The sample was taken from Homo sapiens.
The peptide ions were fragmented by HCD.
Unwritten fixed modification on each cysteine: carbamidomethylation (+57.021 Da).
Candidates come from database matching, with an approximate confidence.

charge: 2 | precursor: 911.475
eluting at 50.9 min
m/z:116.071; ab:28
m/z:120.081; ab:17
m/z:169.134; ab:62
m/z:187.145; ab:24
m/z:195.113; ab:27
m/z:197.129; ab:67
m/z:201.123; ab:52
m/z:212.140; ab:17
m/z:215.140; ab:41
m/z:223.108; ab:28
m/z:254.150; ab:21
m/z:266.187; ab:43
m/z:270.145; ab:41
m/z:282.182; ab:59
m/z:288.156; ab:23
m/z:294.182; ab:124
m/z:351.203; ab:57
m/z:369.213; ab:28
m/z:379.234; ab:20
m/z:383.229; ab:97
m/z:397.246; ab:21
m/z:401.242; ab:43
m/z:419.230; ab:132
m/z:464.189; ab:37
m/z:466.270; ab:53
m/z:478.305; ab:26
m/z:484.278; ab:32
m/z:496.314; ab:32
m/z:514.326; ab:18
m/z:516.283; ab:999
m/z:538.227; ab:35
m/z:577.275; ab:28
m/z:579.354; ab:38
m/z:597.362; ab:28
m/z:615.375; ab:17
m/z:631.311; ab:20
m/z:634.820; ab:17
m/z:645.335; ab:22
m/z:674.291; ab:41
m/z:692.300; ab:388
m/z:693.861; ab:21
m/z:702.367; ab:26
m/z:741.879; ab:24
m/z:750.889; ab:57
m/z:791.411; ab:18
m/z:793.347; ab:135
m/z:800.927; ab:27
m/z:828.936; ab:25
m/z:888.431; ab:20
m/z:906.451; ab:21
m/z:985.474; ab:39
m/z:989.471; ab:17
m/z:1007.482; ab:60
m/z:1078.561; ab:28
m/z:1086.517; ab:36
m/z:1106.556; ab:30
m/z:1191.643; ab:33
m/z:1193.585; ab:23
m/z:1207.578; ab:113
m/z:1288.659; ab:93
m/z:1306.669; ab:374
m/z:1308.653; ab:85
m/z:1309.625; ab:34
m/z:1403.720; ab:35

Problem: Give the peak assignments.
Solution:
  223.108 y2 +GF
  419.230 y4 +PV
  516.283 y5 +P
  631.311 y6 +D
  1207.578 y12
  201.123 b2 +LS
  401.242 b4 +VT
  514.326 b5 +L
  615.375 b6 +T
  1078.561 b11
  1191.643 b12 +L
  1306.669 b13 +D
  1403.720 b14 +P
  702.367 b14^2+
  750.889 b15^2+ +P
  828.936 b17^2+ +VG
  282.182 b3-18
  383.229 b4-18
  496.314 b5-18
  597.362 b6-18
  1288.659 b13-18
  741.879 b15-18^2+
  169.134 int PV-28
  187.145 int TL-28
  195.113 int PP
  197.129 int PV
  215.140 int TL
  254.150 int PVG
  270.145 int SVT-18
  288.156 int SVT
  294.182 int PPV
  351.203 int PPVG
  369.213 int LTPG
  464.189 int PGHGD
  577.275 int PGHGDL
  120.081 immonium F

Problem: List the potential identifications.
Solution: LSVTLTPGHGDLDPPVGF
Est. probability: 99%